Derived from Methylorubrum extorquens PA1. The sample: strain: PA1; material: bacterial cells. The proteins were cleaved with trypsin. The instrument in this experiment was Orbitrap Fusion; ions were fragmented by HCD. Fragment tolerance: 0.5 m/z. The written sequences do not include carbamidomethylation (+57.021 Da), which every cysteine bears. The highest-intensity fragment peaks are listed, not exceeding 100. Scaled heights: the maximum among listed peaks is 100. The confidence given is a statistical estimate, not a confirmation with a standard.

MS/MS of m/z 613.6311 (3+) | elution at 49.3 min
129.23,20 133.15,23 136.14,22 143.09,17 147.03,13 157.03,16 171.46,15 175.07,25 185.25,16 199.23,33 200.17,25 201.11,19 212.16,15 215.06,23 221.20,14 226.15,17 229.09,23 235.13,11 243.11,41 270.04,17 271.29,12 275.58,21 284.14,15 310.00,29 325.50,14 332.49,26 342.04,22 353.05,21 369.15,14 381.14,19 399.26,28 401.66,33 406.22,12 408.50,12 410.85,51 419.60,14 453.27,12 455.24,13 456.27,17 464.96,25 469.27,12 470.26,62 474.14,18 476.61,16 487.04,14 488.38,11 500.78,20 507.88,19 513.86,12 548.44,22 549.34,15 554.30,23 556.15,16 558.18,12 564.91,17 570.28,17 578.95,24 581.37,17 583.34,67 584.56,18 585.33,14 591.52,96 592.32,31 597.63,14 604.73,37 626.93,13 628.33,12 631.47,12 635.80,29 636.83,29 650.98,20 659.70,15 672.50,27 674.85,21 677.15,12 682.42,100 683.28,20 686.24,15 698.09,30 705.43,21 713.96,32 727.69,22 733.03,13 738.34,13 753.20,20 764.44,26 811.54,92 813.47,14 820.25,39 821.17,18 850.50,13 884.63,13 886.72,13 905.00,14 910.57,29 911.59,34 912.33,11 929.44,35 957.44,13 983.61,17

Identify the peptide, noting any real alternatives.
ERIPADCSVEVICYK, confident

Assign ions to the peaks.
y3 (470.26) | y4 (583.34) | y6 (811.54) | y7 (910.57) | y10++ (636.83) | y11++ (672.50) | b3 (399.26) | b8 (929.44) | y3-NH3 (453.27) | y5 or b6 (682.42) | Y immonium (136.14)

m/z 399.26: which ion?
It is b3 at m/z 399.26: the first 3 residues (ERI), charge 1+.

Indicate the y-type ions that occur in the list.
y3, y4, y6, y7, y10 and y11.

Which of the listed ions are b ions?
b3 and b8.